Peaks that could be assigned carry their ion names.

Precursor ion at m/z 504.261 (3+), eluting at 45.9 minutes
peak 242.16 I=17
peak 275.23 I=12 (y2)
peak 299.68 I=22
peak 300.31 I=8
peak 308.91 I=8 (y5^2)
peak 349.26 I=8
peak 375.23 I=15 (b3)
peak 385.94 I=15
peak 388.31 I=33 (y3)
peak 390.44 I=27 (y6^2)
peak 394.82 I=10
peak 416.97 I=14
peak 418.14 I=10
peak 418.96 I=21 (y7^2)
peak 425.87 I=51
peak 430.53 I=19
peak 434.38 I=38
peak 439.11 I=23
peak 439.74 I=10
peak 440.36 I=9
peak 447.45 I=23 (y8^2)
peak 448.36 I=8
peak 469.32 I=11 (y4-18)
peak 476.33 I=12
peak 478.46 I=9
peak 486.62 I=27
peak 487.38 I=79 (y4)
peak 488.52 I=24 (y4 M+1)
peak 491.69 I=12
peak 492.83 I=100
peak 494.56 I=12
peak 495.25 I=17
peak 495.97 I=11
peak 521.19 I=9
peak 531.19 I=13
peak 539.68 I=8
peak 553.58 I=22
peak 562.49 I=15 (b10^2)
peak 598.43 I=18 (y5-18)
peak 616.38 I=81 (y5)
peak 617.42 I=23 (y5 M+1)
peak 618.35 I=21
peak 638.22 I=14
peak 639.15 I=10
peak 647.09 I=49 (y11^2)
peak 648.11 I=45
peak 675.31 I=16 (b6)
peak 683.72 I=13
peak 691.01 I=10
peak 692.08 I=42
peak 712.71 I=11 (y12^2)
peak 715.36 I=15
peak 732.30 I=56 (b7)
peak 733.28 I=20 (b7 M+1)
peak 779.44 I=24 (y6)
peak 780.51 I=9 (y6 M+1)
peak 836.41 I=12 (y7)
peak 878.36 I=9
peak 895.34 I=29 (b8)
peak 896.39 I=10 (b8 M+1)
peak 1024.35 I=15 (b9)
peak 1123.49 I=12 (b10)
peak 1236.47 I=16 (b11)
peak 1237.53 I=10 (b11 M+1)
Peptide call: SMRENGGYEVIKK (0.99)
Modifications: none
Monoisotopic mass: 1509.7610 Da
Matched intensity: 49%
Bonds covered: 10 of 12
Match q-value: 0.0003
Observed mass: 1509.761 Da
Order not shown by the fragments: E4-N5

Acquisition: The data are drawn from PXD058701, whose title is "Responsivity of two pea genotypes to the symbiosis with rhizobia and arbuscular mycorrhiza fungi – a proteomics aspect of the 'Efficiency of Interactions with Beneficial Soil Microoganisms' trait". Sample source (organism): Lathyrus oleraceus. Roots ground frozen, phenol extraction with methanol/ammonium acetate precipitation, TCEP/iodoacetamide, trypsin digestion, C18 stage-tip cleanup; label-free nanoLC (PepMap C18) DDA on LTQ-Orbitrap XL. The sample: strain: k-3358 (low responsive); material: root; treatment: non-inoculated control; time: 4 weeks growth; medium: non-sterile soil. Proteins were digested with trypsin. Fragmentation = CID. Fragment tolerance: 0.5 m/z.